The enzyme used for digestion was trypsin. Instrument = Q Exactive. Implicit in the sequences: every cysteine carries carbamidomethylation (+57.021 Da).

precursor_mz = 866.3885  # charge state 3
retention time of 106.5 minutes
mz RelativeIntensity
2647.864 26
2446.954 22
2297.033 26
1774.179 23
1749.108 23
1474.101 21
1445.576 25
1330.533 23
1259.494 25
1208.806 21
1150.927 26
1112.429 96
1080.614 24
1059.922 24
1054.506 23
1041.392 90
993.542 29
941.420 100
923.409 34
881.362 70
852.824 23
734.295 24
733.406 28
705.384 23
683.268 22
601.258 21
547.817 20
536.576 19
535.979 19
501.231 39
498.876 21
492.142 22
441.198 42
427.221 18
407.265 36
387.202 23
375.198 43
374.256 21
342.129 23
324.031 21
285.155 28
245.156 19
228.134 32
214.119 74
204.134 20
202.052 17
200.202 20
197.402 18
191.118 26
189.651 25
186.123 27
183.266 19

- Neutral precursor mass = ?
  By the relation M = (m/z − 1.00728) × 3, M is 2596.144 Da.

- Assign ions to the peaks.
  204.134 [y2], 375.198 [y4], 734.295 [y7], 881.362 [y8], 1041.392 [y9], 1112.429 [y10], 1259.494 [y11], 1330.533 [y12], 228.134 [b2], 285.155 [b3], 501.231 [b5], 941.420 [b9], 1054.506 [b10], 186.123 [y2-H2O], 601.258 [y6-H2O], 923.409 [b9-H2O], 214.119 [internal VN], 342.129 [internal DPE], 441.198 [internal PEDV]

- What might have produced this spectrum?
  LNGTDPEDVIVNAFACFDEDGNGK
Est. probability: 99%

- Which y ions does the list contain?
  y2, y4, y7, y8, y9, y10, y11 and y12.